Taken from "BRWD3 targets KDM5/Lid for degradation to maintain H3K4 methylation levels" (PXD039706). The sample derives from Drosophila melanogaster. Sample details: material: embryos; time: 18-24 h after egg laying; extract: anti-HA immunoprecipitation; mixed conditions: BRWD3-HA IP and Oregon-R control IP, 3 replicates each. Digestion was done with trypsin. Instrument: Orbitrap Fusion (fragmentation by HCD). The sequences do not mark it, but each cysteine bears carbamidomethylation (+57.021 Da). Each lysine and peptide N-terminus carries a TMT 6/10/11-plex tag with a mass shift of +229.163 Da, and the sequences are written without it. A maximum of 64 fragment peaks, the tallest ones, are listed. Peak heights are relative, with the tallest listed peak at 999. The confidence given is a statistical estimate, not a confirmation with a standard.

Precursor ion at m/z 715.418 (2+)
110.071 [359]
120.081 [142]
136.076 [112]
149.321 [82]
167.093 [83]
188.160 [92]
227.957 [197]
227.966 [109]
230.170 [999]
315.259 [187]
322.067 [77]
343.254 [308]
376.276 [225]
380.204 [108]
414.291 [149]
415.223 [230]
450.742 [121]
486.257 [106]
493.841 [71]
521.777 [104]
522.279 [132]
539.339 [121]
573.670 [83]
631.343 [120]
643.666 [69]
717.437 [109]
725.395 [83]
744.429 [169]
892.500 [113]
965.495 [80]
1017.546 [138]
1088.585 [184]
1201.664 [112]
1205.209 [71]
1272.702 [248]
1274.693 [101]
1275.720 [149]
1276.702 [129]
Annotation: y1 +K 376.28 | y2 +Y 539.34 | b1 +L 343.25 | b2 +A 414.29 | b4 +CG 631.34 | b5 +L 744.43 | a1 315.26 | imm F 120.08 | imm Y 136.08 | tag ion 230.17
Putative peptide: LACGLFYK (prob. 99%)
Elemental formula: C62[13C]8H110N12[15N]2O15S; Intensity explained: 42%; Bond coverage: 6 of 7; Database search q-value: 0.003; Order not shown by the fragments: C3-G4